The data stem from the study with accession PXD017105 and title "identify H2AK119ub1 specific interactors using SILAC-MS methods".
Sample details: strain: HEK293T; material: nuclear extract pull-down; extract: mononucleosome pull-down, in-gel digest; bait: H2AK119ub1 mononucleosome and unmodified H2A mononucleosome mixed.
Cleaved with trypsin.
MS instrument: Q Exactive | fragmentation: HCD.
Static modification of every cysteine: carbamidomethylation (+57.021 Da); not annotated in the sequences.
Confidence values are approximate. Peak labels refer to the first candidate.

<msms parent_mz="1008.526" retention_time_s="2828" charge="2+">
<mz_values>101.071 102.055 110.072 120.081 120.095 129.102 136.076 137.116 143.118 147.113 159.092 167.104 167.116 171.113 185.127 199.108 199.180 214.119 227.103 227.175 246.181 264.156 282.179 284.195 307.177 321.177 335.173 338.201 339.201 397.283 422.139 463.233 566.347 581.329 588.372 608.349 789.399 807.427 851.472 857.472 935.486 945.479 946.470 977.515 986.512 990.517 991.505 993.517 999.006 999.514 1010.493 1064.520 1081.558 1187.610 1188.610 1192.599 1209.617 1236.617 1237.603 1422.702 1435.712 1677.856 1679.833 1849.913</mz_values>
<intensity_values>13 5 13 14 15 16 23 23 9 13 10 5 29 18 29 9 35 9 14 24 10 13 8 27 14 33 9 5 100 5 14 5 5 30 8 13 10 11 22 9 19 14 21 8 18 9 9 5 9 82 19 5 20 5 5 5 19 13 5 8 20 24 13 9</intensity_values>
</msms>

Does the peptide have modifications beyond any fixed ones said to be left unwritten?
Yes. Present: a heavy SILAC label on R1 and a heavy SILAC label on R17.

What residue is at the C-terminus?
Arginine, i.e. R.

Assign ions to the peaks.
185.127 (y1 +R(+10)) | 282.179 (y2 +P) | 339.201 (y3 +G) | 581.329 (y5 +LE) | 807.427 (y7 +PE) | 935.486 (y8 +Q) | 1064.520 (y9 +E) | 1236.617 (y11 +AT) | 1422.702 (y13 +SV) | 1849.913 (y16 +WQL) | 851.472 (b7) | 1081.558 (b9 +TE) | 1209.617 (b10 +Q) | 1435.712 (b12 +PE) | 1677.856 (b14 +LE) | 167.116 (y1-H2O) | 789.399 (y7-H2O) | 1192.599 (b10-NH3) | 999.514 (prec-H2O 2+) | 143.118 (int VA-CO) | 171.113 (int VA) | 199.108 (int PE-CO) | 227.103 (int PE) | 101.071 (imm. Q) | 102.055 (imm. E) | 159.092 (imm. W)

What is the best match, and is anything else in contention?
R(+10)WQLSVATEQPELEGPR(+10)
Probability: 99%

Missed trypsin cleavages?
The peptide contains none.

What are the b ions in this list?
b7, b9, b10, b12 and b14.

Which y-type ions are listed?
y1, y2, y3, y5, y7, y8, y9, y11, y13 and y16.